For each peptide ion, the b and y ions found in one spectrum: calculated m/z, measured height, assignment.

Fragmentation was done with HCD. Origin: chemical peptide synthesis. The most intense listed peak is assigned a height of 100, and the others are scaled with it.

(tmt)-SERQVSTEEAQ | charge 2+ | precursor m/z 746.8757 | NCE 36
147.0764 43 y1
218.1135 23 y2
317.2022 3 b1
347.1561 1 y3
415.2401 6 b5^2+
446.2448 7 b2
458.7561 6 b6^2+
509.2800 8 b7^2+
573.8013 50 b8^2+
602.3459 6 b3
638.3226 100 b9^2+
673.8411 33 b10^2+
730.4045 2 b4
829.4730 3 b5
916.5049 2 b6
1017.5526 2 b7
1047.5065 3 y9
1146.5952 7 b8
1275.6378 12 b9
1346.6749 5 b10

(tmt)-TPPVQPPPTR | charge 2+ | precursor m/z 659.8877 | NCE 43
175.1190 63 y1
276.1666 2 y2
284.1661 5 y5^2+
331.2179 100 b1
373.2194 13 y3
428.2707 8 b2
446.2560 8 y8^2+
470.2722 28 y4
494.7823 15 y9^2+
567.3250 99 y5
624.3918 24 b4
695.3835 9 y6
752.4504 17 b5
794.4519 7 y7
891.5047 21 y8
988.5574 43 y9

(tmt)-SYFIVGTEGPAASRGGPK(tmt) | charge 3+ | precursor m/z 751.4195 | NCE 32
317.2022 18 b1
372.2399 2 y5^2+
376.2757 7 y1
415.7559 2 y6^2+
451.2745 3 y7^2+
473.3285 7 y2
480.2656 14 b2
530.3500 5 y3
535.3194 6 y9^2+
563.8301 100 y10^2+
587.3714 19 y4
627.3340 24 b3
628.3514 10 y11^2+
678.8753 8 y12^2+
707.3860 44 y13^2+
740.4180 34 b4
756.9202 46 y14^2+
813.4623 32 y15^2+
833.4435 11 b14^2+
839.4865 21 b5
861.9543 2 b15^2+
886.9965 22 y16^2+
890.4650 2 b16^2+
896.5079 5 b6
968.5281 15 y17^2+
997.5556 4 b7
1069.6316 3 y9
1126.5981 18 b8
1183.6196 6 b9
1413.7648 3 y13

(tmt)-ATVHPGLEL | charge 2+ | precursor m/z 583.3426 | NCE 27
261.1445 1 y2
301.2073 1 b1
319.6948 8 b4^2+
368.2212 5 b5^2+
374.2286 1 y3
396.7319 25 b6^2+
402.2550 4 b2
453.2740 46 b7^2+
501.3234 20 b3
517.7952 78 b8^2+
528.3028 82 y5
638.3823 100 b4
665.3617 2 y6
735.4351 1 b5
792.4565 1 b6

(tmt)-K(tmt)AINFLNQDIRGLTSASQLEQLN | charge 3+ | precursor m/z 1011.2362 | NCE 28
133.0608 5 y1
246.1448 14 y2
374.2034 19 y3
386.2783 5 b3^2+
443.2997 5 b4^2+
503.2460 8 y4
516.8339 14 b5^2+
573.3760 27 b6^2+
587.4281 3 b1
630.3975 11 b7^2+
694.4268 11 b8^2+
744.3887 5 y6
751.9402 57 b9^2+
771.5493 3 b3
808.4822 11 b10^2+
831.4207 3 y7
886.5328 32 b11^2+
915.0435 3 b12^2+
971.5856 30 b13^2+
1022.1094 38 b14^2+
1065.6254 16 b15^2+
1101.1439 51 b16^2+
1144.6600 32 b17^2+
1208.6893 76 b18^2+
1265.2313 59 b19^2+
1329.7526 100 b20^2+
1393.7819 24 b21^2+
1502.8732 5 b9

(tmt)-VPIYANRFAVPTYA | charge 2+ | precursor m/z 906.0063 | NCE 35
253.1183 11 y2
329.2386 100 b1
354.1660 2 y3
426.2914 2 b2
451.2187 15 y4
522.3136 4 b7^2+
539.3754 8 b3
595.8478 2 b8^2+
631.3664 8 b9^2+
680.9006 10 b10^2+
702.4388 5 b4
729.4269 2 b11^2+
773.4759 4 b5
779.9508 5 b12^2+
861.4825 5 b13^2+
887.5188 3 b6
924.4938 2 y8
1038.5367 2 y9
1109.5739 5 y10
1261.7255 2 b9
1272.6372 6 y11
1360.7938 5 b10
1385.7212 3 y12
1482.7739 82 y13

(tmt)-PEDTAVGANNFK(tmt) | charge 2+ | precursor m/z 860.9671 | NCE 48
327.2230 3 b1
376.2757 32 y1
456.2656 29 b2
523.3442 14 y2
571.2925 100 b3
637.3871 6 y3
672.3402 36 b4
743.3773 26 b5
751.4300 3 y4
822.4671 1 y5
842.4457 7 b6
879.4886 4 y6
899.4672 8 b7
970.5043 2 b8
1084.5472 1 b9

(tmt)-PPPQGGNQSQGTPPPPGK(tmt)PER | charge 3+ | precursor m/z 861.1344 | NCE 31
175.1190 5 y1
505.3032 10 y7^2+
553.8296 10 y8^2+
602.3560 100 y9^2+
649.3871 9 b4
652.8798 5 y10^2+
763.4300 4 b6
877.4730 5 b7
912.5464 4 y6
1005.5315 6 b8
1009.5992 10 y7
1079.5637 5 y19^2+
1092.5636 6 b9
1106.6520 21 y8
1128.0901 9 y20^2+
1203.7047 46 y9
1361.7739 4 y11
1378.6913 32 b12

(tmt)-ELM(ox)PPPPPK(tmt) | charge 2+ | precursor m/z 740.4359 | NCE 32
334.2206 11 y4^2+
359.2128 35 b1
376.2757 29 y1
382.7470 16 y5^2+
431.2734 34 y6^2+
472.2969 51 b2
473.3285 17 y2
504.7911 2 y7^2+
570.3813 42 y3
619.3323 100 b3
667.4340 96 y4
716.3850 11 b4
764.4868 44 y5
861.5396 57 y6
1008.5750 2 y7
1104.5961 6 b8
1121.6591 1 y8

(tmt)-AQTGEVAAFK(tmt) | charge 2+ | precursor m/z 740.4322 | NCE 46
301.2073 95 b1
376.2757 45 y1
429.2659 63 b2
523.3442 31 y2
530.3136 22 b3
587.3350 34 b4
594.3813 20 y3
665.4184 16 y4
716.3776 100 b5
764.4868 6 y5
815.4460 30 b6
886.4832 20 b7
893.5294 2 y6
950.5508 3 y7
957.5203 6 b8
1051.5985 1 y8

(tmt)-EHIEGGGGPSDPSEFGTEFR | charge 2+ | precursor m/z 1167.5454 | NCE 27
175.1190 3 y1
322.1874 9 y2
359.2128 7 b1
451.2299 1 y3
496.2717 9 b2
609.3558 11 b3
738.3984 15 b4
756.3675 6 y6
795.4199 3 b5
852.4413 3 b6
885.4101 1 y7
909.4628 4 b7
966.4843 6 b8
988.4427 8 y19^2+
1006.9554 1 b18^2+
1069.4949 100 y9
1080.4896 1 b19^2+
1150.5690 2 b10
1184.5219 2 y10
1265.5959 72 b11
1368.6067 2 y12
1482.6495 1 y14
1539.6710 1 y15
1596.6925 4 y16
1725.7351 2 y17

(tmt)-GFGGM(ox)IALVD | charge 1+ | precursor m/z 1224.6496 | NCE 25
434.2601 9 b2
491.2816 5 b3
548.3030 5 b4
695.3384 18 b5
808.4225 35 b6
879.4596 42 b7
992.5436 72 b8
1091.6121 100 b9